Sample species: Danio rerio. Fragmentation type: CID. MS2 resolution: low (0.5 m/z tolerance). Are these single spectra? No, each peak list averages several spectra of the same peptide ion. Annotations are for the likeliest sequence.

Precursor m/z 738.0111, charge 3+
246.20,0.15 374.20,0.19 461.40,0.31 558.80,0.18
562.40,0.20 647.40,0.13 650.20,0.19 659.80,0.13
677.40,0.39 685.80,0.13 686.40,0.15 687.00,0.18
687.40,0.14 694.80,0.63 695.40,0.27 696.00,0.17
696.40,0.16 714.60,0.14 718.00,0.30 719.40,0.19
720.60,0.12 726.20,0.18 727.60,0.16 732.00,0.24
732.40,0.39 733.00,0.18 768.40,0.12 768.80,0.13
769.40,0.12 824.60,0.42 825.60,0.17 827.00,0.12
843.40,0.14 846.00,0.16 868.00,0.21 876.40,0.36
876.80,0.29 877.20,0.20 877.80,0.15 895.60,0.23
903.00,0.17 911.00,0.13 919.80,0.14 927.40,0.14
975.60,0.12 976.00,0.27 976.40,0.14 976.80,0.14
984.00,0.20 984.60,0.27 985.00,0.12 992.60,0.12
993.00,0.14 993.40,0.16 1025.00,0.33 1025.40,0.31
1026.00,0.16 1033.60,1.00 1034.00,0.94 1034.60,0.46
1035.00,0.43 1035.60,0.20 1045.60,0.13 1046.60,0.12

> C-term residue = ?
K, lysine.

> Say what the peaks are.
246.20,y2 +VK
374.20,y3 +Q
461.40,y4 +S
562.40,y5 +T
677.40,y6 +D
824.60,y7 +F
895.60,y8 +A
650.20,y12²⁺
1045.60,b10
558.80,b11²⁺ +A
694.80,b14²⁺ +SNA
768.40,b15²⁺ +F
876.40,b17²⁺ +DT
984.00,b19²⁺ +SQ
1033.60,b20²⁺ +V
911.00,b18-H2O²⁺
992.60,y19²⁺ or y9-NH3
732.40,precursor-H2O³⁺
825.60,y7 isotope

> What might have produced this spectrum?
DLNGQADSLMASNAFDTSQVK (0.99)